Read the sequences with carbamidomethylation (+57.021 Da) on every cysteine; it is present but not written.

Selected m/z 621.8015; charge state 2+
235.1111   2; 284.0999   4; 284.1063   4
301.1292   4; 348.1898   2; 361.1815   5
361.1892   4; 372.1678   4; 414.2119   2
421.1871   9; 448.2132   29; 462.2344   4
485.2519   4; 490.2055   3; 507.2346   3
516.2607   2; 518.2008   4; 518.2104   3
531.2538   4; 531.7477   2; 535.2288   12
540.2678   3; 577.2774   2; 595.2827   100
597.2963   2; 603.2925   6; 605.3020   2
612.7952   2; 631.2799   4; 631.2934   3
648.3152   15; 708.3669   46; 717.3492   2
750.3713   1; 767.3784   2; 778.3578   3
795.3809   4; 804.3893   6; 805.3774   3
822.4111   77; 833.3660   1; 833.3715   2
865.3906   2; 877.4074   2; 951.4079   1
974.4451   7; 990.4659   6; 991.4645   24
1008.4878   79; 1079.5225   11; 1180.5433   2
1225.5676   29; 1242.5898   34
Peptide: YAWNLFSADR (confidence 99%)
Monoisotopic mass: 1241.5829 Da | Explained intensity: 86% | Protein: Phage protein (A0A6M4B773)
Marked peaks:
235.11  b2
301.13  internal WN
348.19  internal LFS
361.18  y3
372.17  internal AWN
414.21  internal WNL
421.19  b3
448.21  y4
462.23  internal NLFS
485.25  internal AWNL
507.23  a4
518.20  b4-NH3
531.25  y9-H2O++
531.75  y9-NH3++
535.23  b4
540.27  y9++
577.28  y5-H2O
595.28  y5
612.80  precursor-H2O++
631.29  b5-NH3
648.32  b5
708.37  y6
778.36  b6-NH3
795.38  b6
804.39  y7-H2O
805.38  y7-NH3
822.41  y7
865.39  b7-NH3
990.47  y8-H2O
991.46  y8-NH3
1008.49  y8
1079.52  y9
1242.59  precursor

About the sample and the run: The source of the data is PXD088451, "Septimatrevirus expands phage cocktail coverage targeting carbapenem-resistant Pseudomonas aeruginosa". Proteins extracted in SDT buffer at 95°C, FASP digestion with trypsin, peptides extracted with formic acid/acetonitrile into PEG-preloaded vials; nanoLC (RSLC, 2-column, 108 min) DDA on timsTOF HT. For digestion, trypsin was used. Note that the instrument was timsTOF HT.